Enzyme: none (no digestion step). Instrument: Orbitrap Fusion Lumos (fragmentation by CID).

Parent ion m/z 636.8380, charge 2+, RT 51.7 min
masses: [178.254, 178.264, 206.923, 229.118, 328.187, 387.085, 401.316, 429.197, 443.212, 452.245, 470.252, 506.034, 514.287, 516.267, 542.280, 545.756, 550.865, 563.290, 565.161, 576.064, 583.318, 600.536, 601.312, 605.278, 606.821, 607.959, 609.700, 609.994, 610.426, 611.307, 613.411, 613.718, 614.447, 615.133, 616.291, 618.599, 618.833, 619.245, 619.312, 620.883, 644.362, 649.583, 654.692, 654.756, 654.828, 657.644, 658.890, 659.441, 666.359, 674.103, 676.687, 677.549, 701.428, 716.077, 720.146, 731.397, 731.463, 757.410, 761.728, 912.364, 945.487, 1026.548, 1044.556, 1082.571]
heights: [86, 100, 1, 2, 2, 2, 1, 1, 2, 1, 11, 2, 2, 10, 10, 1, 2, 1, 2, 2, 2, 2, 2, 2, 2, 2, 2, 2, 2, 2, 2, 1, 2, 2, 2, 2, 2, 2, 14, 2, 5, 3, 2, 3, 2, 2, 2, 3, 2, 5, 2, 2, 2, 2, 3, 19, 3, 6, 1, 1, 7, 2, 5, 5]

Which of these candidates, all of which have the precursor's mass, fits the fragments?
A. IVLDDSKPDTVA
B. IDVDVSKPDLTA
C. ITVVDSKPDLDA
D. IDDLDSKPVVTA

B
Matched b and y ions per candidate: 0 for A, 11 for B, 0 for C and 4 for D.

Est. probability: 99%
Peak assignments:
516.267  y5
644.362  y6
731.397  y7
945.487  y9
1044.556  y10
229.118  b2
328.187  b3
443.212  b4
542.280  b5
757.410  b7
1082.571  b10
1026.548  y10-H2O
611.307  b6-H2O
514.287  a5
429.197  int(DVDV)